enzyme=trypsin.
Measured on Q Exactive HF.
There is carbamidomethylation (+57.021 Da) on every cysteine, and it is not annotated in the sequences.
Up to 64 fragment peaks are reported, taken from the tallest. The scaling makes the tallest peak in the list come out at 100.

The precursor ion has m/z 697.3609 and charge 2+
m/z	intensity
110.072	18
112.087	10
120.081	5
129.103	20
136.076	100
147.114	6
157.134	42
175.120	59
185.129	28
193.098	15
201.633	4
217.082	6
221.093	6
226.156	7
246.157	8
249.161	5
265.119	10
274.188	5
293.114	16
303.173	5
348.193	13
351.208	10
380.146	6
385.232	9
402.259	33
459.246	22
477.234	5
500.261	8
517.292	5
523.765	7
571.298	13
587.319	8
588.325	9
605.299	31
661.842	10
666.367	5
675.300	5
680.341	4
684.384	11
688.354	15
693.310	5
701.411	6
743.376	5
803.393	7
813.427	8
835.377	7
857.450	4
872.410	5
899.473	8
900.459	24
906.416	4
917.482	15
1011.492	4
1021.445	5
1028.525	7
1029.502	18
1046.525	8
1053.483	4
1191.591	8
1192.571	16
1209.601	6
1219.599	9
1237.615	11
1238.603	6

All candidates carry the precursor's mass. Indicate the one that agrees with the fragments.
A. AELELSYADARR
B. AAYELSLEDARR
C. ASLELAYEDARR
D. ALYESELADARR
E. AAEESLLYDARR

D: ALYESELADARR.

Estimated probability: 0.99
Peaks accounted for: 175.120: y1, 402.259: y3, 588.325: y5, 701.411: y6, 351.208: y6(2+), 917.482: y8, 459.246: y8(2+), 1046.525: y9, 523.765: y9(2+), 1209.601: y10, 605.299: y10(2+), 661.842: y11(2+), 185.129: b2, 348.193: b3, 477.234: b4, 693.310: b6, 1219.599: b11, 385.232: y3-NH3, 500.261: y4-NH3, 571.298: y5-NH3, 684.384: y6-NH3, 813.427: y7-NH3, 899.473: y8-H2O, 900.459: y8-NH3, 1028.525: y9-H2O, 1029.502: y9-NH3, 1191.591: y10-H2O, 1192.571: y10-NH3, 675.300: b6-H2O, 157.134: a2, 688.354: parent-H2O(2+), 217.082: int(ES), 265.119: int(YE-CO), 293.114: int(YE), 380.146: int(YES), 112.087: immonium R-NH3, 136.076: immonium Y